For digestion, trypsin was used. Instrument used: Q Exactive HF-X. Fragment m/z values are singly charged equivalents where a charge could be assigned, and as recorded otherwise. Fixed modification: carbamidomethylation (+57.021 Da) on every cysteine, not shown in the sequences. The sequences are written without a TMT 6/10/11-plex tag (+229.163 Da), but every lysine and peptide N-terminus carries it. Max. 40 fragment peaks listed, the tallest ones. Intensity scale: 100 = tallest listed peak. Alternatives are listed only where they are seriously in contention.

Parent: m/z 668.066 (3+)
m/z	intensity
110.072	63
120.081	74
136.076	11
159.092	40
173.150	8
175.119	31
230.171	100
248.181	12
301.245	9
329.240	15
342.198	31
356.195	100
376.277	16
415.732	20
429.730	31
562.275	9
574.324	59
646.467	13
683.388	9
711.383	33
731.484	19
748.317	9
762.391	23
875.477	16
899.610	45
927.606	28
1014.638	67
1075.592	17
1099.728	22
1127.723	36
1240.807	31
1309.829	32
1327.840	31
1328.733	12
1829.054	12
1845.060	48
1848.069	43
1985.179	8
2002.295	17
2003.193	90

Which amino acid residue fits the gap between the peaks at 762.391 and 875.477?
Taking the difference yields 113.086, in agreement with leucine or isoleucine (L/I), residue mass 113.084.

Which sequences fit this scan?
SKGPVSLLSLWSNR (0.99)

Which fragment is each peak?
175.119 (y1); 562.275 (y4); 762.391 (y6); 875.477 (y7); 1075.592 (y9); 1328.733 (y12); 731.484 (b3); 927.606 (b5); 1014.638 (b6); 1127.723 (b7); 1240.807 (b8); 1327.840 (b9); 429.730 (y7-NH3 2+); 1309.829 (b9-H2O); 646.467 (a2); 899.610 (a5); 1099.728 (a7); 159.092 (Imm-W); 230.171 (cleaved tag)

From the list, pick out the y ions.
y1, y4, y6, y7, y9 and y12.

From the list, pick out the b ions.
b3, b5, b6, b7, b8 and b9.

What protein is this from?
Integrator complex subunit 13 (INTS13, Q9NVM9), residues 647 to 660.